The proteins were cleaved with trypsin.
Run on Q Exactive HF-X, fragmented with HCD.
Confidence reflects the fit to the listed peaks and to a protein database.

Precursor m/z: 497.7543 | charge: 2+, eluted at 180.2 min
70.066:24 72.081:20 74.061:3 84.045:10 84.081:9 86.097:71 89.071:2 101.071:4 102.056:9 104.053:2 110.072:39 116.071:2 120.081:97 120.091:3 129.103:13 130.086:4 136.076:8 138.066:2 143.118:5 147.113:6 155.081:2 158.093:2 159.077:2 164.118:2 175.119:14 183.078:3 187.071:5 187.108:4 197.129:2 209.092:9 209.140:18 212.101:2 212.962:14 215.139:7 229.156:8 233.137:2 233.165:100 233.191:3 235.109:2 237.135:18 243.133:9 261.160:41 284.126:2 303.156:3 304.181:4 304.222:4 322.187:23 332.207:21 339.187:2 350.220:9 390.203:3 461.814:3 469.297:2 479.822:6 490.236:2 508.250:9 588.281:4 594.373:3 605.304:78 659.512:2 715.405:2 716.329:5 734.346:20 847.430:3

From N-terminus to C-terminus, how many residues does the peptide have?
8 amino acid residues.

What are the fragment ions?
[(70.066, "Imm-P"), (84.045, "Imm-E-H2O"), (86.097, "Imm-L/I"), (102.056, "Imm-E"), (120.081, "Imm-F"), (155.081, "int. PG"), (158.093, "y1-NH3"), (159.077, "int. GE-CO"), (175.119, "y1"), (187.071, "int. GE"), (215.139, "int. LE-CO"), (233.165, "a2"), (243.133, "int. LE"), (261.160, "b2"), (284.126, "int. EPG"), (303.156, "y5 2+"), (322.187, "y2"), (390.203, "b3"), (490.236, "y4-H2O"), (508.250, "y4"), (588.281, "y5-NH3"), (605.304, "y5"), (716.329, "y6-H2O"), (734.346, "y6"), (847.430, "y7")]

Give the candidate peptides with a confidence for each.
FLEPGEFR
Certainty: confident, 99%

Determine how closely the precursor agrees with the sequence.
Using the theoretical m/z of 497.7533, one obtains an error of +2.1 ppm.

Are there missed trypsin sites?
None.

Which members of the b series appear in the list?
b2 and b3.